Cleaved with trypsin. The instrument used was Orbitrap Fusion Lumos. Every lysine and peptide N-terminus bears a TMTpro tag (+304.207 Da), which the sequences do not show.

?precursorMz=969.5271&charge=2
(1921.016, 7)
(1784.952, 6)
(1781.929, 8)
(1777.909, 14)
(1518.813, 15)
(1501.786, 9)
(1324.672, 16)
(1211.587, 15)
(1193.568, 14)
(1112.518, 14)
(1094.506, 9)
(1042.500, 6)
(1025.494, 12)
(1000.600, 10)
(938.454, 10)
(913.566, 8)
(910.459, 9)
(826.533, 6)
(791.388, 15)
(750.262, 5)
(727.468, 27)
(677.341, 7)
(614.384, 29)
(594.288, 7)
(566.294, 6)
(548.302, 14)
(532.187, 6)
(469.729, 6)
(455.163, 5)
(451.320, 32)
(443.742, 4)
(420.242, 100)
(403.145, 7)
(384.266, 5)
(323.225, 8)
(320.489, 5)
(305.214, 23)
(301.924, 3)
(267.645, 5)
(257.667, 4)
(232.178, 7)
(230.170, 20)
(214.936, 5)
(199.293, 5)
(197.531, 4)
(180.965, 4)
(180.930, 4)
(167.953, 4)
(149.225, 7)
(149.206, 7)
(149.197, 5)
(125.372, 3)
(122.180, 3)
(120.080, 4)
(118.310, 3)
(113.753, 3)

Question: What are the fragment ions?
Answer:
451.320: y1
614.384: y2
727.468: y3
826.533: y4
913.566: y5
1000.600: y6
1518.813: y10
420.242: b1
548.302: b2
677.341: b3
791.388: b4
938.454: b5
1025.494: b6
1112.518: b7
1211.587: b8
1324.672: b9
1501.786: y10-NH3
1094.506: b7-H2O
1193.568: b8-H2O
910.459: a5
120.080: Imm-F
305.214: cleaved tag

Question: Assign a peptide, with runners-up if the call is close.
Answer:
1. N[Deamidated]QENFSSVLYK, confident